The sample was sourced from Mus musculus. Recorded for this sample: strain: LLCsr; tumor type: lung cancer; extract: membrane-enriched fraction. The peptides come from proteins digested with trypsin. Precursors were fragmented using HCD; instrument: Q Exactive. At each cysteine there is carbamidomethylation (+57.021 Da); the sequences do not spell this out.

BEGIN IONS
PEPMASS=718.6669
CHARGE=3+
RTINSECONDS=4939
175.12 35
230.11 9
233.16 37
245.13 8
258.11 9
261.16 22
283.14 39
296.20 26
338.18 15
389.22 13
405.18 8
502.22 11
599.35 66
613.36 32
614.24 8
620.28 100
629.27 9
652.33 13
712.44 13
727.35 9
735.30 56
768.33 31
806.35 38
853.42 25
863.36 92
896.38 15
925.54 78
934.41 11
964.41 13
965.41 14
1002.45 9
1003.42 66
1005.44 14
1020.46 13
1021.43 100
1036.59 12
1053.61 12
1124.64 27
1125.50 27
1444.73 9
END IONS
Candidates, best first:
- LFQEGSTADALGTGADGQMER	near certain
PTMs: none; Formula: C88H140N26O35S; Calculated monoisotopic mass: 2152.9695 Da; Precursor mass error: +4.3 ppm; Cleavages seen: 10 of 20; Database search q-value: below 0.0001; Protein: Interleukin-6 receptor subunit beta (Il6st, Q00560); Location: 866-886; Precursor neutral mass: 2152.979 Da; Order taken from the database: L1-F2, E4-A10, G17-E20
Fragment ions: 620.28 -> y5; 1021.43 -> y10; 863.36 -> y8; 735.30 -> y6; 806.35 -> y7; 233.16 -> a2; 175.12 -> y1; 261.16 -> b2; 965.41 -> y9 isotope; 389.22 -> b3; 964.41 -> y9; 1020.46 -> b10; 502.22 -> y10-H2O++; 1002.45 -> b10-H2O; 258.11 -> QE internal; 230.11 -> TGA internal; 405.18 -> FQE internal